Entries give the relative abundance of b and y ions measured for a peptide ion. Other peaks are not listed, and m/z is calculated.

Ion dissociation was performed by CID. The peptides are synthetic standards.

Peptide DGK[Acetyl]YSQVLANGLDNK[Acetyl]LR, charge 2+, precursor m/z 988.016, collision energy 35
peak 971.527 100 (y(8)+)
peak 1042.564 88 (y(9)+)
peak 1155.648 80 (y(10)+)
peak 857.484 63 (y(7)+)
peak 933.468 52 (b(8)+)
peak 687.378 48 (y(5)+)
peak 820.384 47 (b(7)+)
peak 1254.716 28 (y(11)+)
peak 572.352 27 (y(4)+)
peak 1004.505 27 (b(9)+)
peak 1469.807 22 (y(13)+)
peak 1118.548 21 (b(10)+)
peak 343.161 17 (b(3)+)
peak 1288.653 14 (b(12)+)
peak 800.462 13 (y(6)+)
peak 458.309 10 (y(3)+)
peak 721.315 10 (b(6)+)
peak 1382.775 9 (y(12)+)
peak 1403.680 8 (b(13)+)
peak 1632.870 8 (y(14)+)
peak 1800.913 7 (b(16)+)
peak 506.225 6 (b(4)+)
peak 816.939 6 (y(14)++)
peak 930.502 6 (y(16)++)
peak 1175.569 6 (b(11)+)
peak 1517.723 6 (b(14)+)
peak 593.257 5 (b(5)+)
peak 1687.829 5 (b(15)+)
peak 1802.976 4 (y(15)+)
peak 288.203 3 (y(2)+)
peak 901.992 3 (y(15)++)
peak 900.960 2 (b(16)++)
peak 759.365 1 (b(14)++)

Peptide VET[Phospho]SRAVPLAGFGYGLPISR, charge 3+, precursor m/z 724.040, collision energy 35
peak 849.916 100 (b(16)++)
peak 472.288 82 (y(4)+)
peak 674.375 80 (y(13)++)
peak 642.393 79 (y(6)+)
peak 764.863 74 (b(14)++)
peak 654.821 57 (b(12)++)
peak 683.332 55 (b(13)++)
peak 862.478 47 (y(8)+)
peak 793.374 37 (b(15)++)
peak 805.457 35 (y(7)+)
peak 823.371 32 (b(7)+)
peak 585.372 25 (y(5)+)
peak 581.287 23 (b(11)++)
peak 653.265 17 (b(5)+)
peak 552.776 15 (b(10)++)
peak 625.848 13 (y(12)++)
peak 954.985 13 (b(18)++)
peak 1066.568 8 (y(10)+)
peak 569.306 7 (y(11)++)
peak 505.277 6 (y(9)++)
peak 1009.547 6 (y(9)+)
peak 1104.545 6 (b(10)+)
peak 1161.566 6 (b(11)+)
peak 533.788 5 (y(10)++)
peak 1033.508 5 (b(9)+)
peak 262.151 4 (y(2)+)
peak 517.258 4 (b(9)++)
peak 880.994 4 (y(17)++)
peak 971.501 4 (y(18)++)
peak 998.501 4 (b(19)++)
peak 759.427 3 (y(15)++)
peak 837.478 3 (y(16)++)
peak 898.443 3 (b(17)++)
peak 920.424 3 (b(8)+)
peak 375.235 2 (y(3)+)
peak 403.232 2 (y(7)++)
peak 412.189 2 (b(7)++)
peak 460.716 2 (b(8)++)
peak 497.164 2 (b(4)+)
peak 1137.605 2 (y(11)+)
peak 1365.656 2 (b(13)+)
peak 236.648 1 (y(4)++)
peak 321.700 1 (y(6)++)
peak 327.136 1 (b(5)++)
peak 410.132 1 (b(3)+)
peak 1036.022 1 (y(19)++)
peak 1308.635 1 (b(12)+)

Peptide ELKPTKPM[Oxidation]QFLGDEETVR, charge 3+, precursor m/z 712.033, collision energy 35
peak 882.435 100 (y(15)++)
peak 805.369 28 (y(7)+)
peak 633.320 15 (y(5)+)
peak 918.453 12 (y(8)+)
peak 693.876 7 (b(12)++)
peak 719.338 6 (y(12)++)
peak 504.278 4 (y(4)+)
peak 748.347 4 (y(6)+)
peak 783.385 4 (y(13)++)
peak 946.483 4 (y(16)++)
peak 1065.521 4 (y(9)+)
peak 375.235 3 (y(3)+)
peak 833.909 3 (y(14)++)
peak 697.424 2 (b(6)+)
peak 751.390 2 (b(13)++)
peak 1193.580 2 (y(10)+)
peak 533.264 1 (y(9)++)
peak 665.365 1 (b(11)++)
peak 670.811 1 (y(11)++)
peak 880.432 1 (b(15)++)
peak 1437.668 1 (y(12)+)

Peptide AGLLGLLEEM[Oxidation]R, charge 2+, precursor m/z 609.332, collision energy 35
peak 863.429 100 (y(7)+)
peak 580.240 81 (y(4)+)
peak 693.324 79 (y(5)+)
peak 525.340 45 (b(6)+)
peak 638.424 37 (b(7)+)
peak 488.760 35 (y(8)++)
peak 806.408 29 (y(6)+)
peak 451.197 27 (y(3)+)
peak 242.150 19 (b(3)+)
peak 767.466 19 (b(8)+)
peak 412.255 15 (b(5)+)
peak 355.234 14 (b(4)+)
peak 545.302 14 (y(9)++)
peak 976.513 13 (y(8)+)
peak 322.154 10 (y(2)+)
peak 573.813 8 (y(10)++)
peak 896.509 8 (b(9)+)
peak 1043.544 6 (b(10)+)
peak 175.119 2 (y(1)+)
peak 347.165 2 (y(5)++)
peak 432.218 2 (y(7)++)
peak 1089.597 2 (y(9)+)
peak 403.707 1 (y(6)++)

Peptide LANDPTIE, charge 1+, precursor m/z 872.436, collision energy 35
peak 725.383 100 (b(7)+)
peak 459.245 31 (y(4)+)
peak 612.299 8 (b(6)+)
peak 574.272 5 (y(5)+)
peak 688.315 5 (y(6)+)
peak 414.198 4 (b(4)+)
peak 511.251 1 (b(5)+)

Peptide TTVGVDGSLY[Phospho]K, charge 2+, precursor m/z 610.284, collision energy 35
peak 918.397 100 (y(8)+)
peak 509.236 92 (y(9)++)
peak 762.307 81 (y(6)+)
peak 1017.465 49 (y(9)+)
peak 647.280 32 (y(5)+)
peak 861.375 21 (y(7)+)
peak 573.288 17 (b(6)+)
peak 458.261 15 (b(5)+)
peak 390.142 10 (y(2)+)
peak 559.760 10 (y(10)++)
peak 590.259 9 (y(4)+)
peak 203.103 7 (b(2)+)
peak 1073.455 7 (b(10)+)
peak 359.193 6 (b(4)+)
peak 503.227 6 (y(3)+)
peak 302.171 3 (b(3)+)
peak 830.425 3 (b(9)+)
peak 431.191 2 (y(7)++)
peak 459.702 2 (y(8)++)
peak 630.309 2 (b(7)+)
peak 717.341 2 (b(8)+)

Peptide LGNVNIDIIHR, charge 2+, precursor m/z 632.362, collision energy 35
peak 880.500 100 (y(7)+)
peak 653.373 80 (y(5)+)
peak 538.346 39 (y(4)+)
peak 766.457 36 (y(6)+)
peak 425.262 35 (y(3)+)
peak 547.309 27 (y(9)++)
peak 575.820 24 (y(10)++)
peak 312.178 20 (y(2)+)
peak 285.156 19 (b(3)+)
peak 611.351 17 (b(6)+)
peak 1089.605 15 (b(10)+)
peak 384.224 13 (b(4)+)
peak 726.378 13 (b(7)+)
peak 979.568 13 (y(8)+)
peak 839.462 11 (b(8)+)
peak 490.288 10 (y(8)++)
peak 498.267 10 (b(5)+)
peak 952.546 7 (b(9)+)
peak 440.754 6 (y(7)++)
peak 1093.611 1 (y(9)+)

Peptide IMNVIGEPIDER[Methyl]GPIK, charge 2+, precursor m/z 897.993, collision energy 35
peak 1038.594 100 (y(9)+)
peak 1224.658 89 (y(11)+)
peak 713.430 58 (y(6)+)
peak 1337.742 32 (y(12)+)
peak 775.930 18 (y(14)++)
peak 757.391 15 (b(7)+)
peak 458.243 14 (b(4)+)
peak 1167.637 14 (y(10)+)
peak 1082.555 12 (b(10)+)
peak 359.175 10 (b(3)+)
peak 669.375 10 (y(12)++)
peak 584.388 8 (y(5)+)
peak 718.909 8 (y(13)++)
peak 841.451 8 (y(15)++)
peak 612.833 7 (y(11)++)
peak 828.457 7 (y(7)+)
peak 854.444 7 (b(8)+)
peak 571.327 6 (b(5)+)
peak 519.801 5 (y(9)++)
peak 824.940 5 (b(15)++)
peak 967.528 4 (b(9)+)
peak 1381.714 4 (b(12)+)
peak 628.349 3 (b(6)+)
peak 1438.736 3 (b(13)+)
peak 1648.873 3 (b(15)+)
peak 357.250 2 (y(3)+)
peak 414.271 2 (y(4)+)
peak 719.872 2 (b(13)++)
peak 768.398 2 (b(14)++)
peak 941.541 2 (y(8)+)
peak 1211.598 2 (b(11)+)
peak 1436.811 2 (y(13)+)
peak 1550.854 2 (y(14)+)
peak 471.274 1 (y(8)++)
peak 691.361 1 (b(12)++)

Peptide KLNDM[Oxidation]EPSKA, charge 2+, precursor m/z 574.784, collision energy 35
peak 471.256 100 (b(4)+)
peak 678.313 94 (y(6)+)
peak 747.334 67 (b(6)+)
peak 931.419 63 (b(8)+)
peak 402.235 57 (y(4)+)
peak 1020.467 33 (y(9)+)
peak 907.383 29 (y(8)+)
peak 530.261 16 (b(9)++)
peak 218.150 12 (y(2)+)
peak 454.195 10 (y(8)++)
peak 844.387 10 (b(7)+)
peak 793.340 8 (y(7)+)
peak 531.277 6 (y(5)+)
peak 618.292 6 (b(5)+)
peak 242.186 4 (b(2)+)
peak 305.182 4 (y(3)+)
peak 339.660 4 (y(6)++)
peak 356.229 4 (b(3)+)
peak 510.737 4 (y(9)++)
peak 374.171 2 (b(6)++)

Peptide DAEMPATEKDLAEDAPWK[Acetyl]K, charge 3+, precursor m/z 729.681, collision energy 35
peak 870.944 100 (y(15)++)
peak 794.346 82 (b(15)++)
peak 1020.965 75 (b(18)++)
peak 600.350 73 (y(4)+)
peak 936.464 43 (y(16)++)
peak 601.274 33 (b(11)++)
peak 786.414 28 (y(6)+)
peak 701.314 27 (b(13)++)
peak 1000.985 26 (y(17)++)
peak 636.792 23 (b(12)++)
peak 758.827 21 (b(14)++)
peak 316.114 20 (b(3)+)
peak 671.388 18 (y(5)+)
peak 447.154 15 (b(4)+)
peak 915.457 15 (y(7)+)
peak 986.494 11 (y(8)+)
peak 493.751 6 (y(8)++)
peak 317.218 5 (y(2)+)
peak 1201.541 5 (b(11)+)
peak 503.298 4 (y(3)+)
peak 615.244 4 (b(6)+)
peak 1272.578 4 (b(12)+)
peak 300.679 3 (y(4)++)
peak 458.232 3 (y(7)++)
peak 716.292 3 (b(7)+)
peak 822.417 3 (y(14)++)
peak 842.872 3 (b(16)++)
peak 845.335 3 (b(8)+)
peak 1088.456 3 (b(10)+)
peak 544.207 2 (b(5)+)
peak 935.912 2 (b(17)++)
peak 973.430 2 (b(9)+)
peak 607.806 1 (y(10)++)
peak 1214.605 1 (y(10)+)

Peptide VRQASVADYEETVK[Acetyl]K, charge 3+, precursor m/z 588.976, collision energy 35
peak 809.907 100 (b(14)++)
peak 560.275 56 (b(10)++)
peak 646.377 45 (y(5)+)
peak 775.420 31 (y(6)+)
peak 495.754 29 (b(9)++)
peak 517.334 28 (y(4)+)
peak 624.796 26 (b(11)++)
peak 827.437 18 (b(8)+)
peak 317.218 17 (y(2)+)
peak 416.287 17 (y(3)+)
peak 675.320 14 (b(12)++)
peak 469.745 13 (y(7)++)
peak 562.777 12 (y(9)++)
peak 414.222 11 (b(8)++)
peak 527.259 11 (y(8)++)
peak 641.373 11 (b(6)+)
peak 712.410 10 (b(7)+)
peak 542.305 9 (b(5)+)
peak 1053.510 7 (y(8)+)
peak 724.854 6 (b(13)++)
peak 938.483 6 (y(7)+)
peak 990.500 6 (b(9)+)
peak 356.709 5 (b(7)++)
peak 388.213 4 (y(6)++)
peak 323.692 3 (y(5)++)
peak 455.272 3 (b(4)+)
peak 321.190 2 (b(6)++)
peak 612.311 2 (y(10)++)
peak 1119.543 2 (b(10)+)
peak 1124.547 2 (y(9)+)
peak 256.177 1 (b(2)+)
peak 271.656 1 (b(5)++)
peak 691.346 1 (y(12)++)

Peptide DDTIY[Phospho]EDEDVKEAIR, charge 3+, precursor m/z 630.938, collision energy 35
peak 723.811 100 (y(11)++)
peak 780.353 40 (y(12)++)
peak 830.877 40 (y(13)++)
peak 602.296 29 (y(10)++)
peak 358.227 13 (y(6)++)
peak 616.378 11 (y(5)+)
peak 480.261 10 (y(8)++)
peak 537.775 9 (y(9)++)
peak 802.306 9 (b(13)++)
peak 332.109 7 (b(3)+)
peak 445.193 7 (b(4)+)
peak 488.283 6 (y(4)+)
peak 830.473 5 (y(7)+)
peak 888.390 5 (y(14)++)
peak 231.061 4 (b(2)+)
peak 288.203 3 (y(2)+)
peak 359.240 3 (y(3)+)
peak 415.740 3 (y(7)++)
peak 688.223 3 (b(5)+)
peak 702.266 3 (b(11)++)
peak 715.446 3 (y(6)+)
peak 858.848 3 (b(14)++)
peak 244.645 2 (y(4)++)
peak 817.265 2 (b(6)+)
peak 932.292 2 (b(7)+)
peak 1061.335 1 (b(8)+)
peak 1176.362 1 (b(9)+)

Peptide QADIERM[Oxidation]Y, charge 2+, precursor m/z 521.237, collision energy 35
peak 614.260 100 (y(4)+)
peak 485.218 62 (y(3)+)
peak 430.700 31 (b(7)++)
peak 842.371 31 (y(6)+)
peak 182.081 23 (y(1)+)
peak 421.689 23 (y(6)++)
peak 329.117 15 (y(2)+)
peak 727.344 15 (y(5)+)
peak 200.103 8 (b(2)+)
peak 364.176 8 (y(5)++)
peak 428.214 8 (b(4)+)

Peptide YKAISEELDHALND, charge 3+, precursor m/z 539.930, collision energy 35
peak 685.851 100 (b(12)++)
peak 742.873 68 (b(13)++)
peak 248.088 17 (y(2)+)
peak 528.236 16 (y(9)++)
peak 629.309 16 (b(11)++)
peak 411.206 10 (b(7)++)
peak 467.748 10 (b(8)++)
peak 525.261 7 (b(9)++)
peak 563.319 5 (b(5)+)
peak 593.791 5 (b(10)++)
peak 476.287 3 (b(4)+)
peak 684.295 3 (y(6)+)
peak 821.404 3 (b(7)+)
peak 292.166 2 (b(2)+)
peak 346.684 2 (b(6)++)
peak 463.714 2 (y(8)++)
peak 571.752 2 (y(10)++)
peak 692.361 2 (b(6)+)
peak 797.379 2 (y(7)+)
peak 361.172 1 (y(3)+)
peak 399.193 1 (y(7)++)
peak 432.209 1 (y(4)+)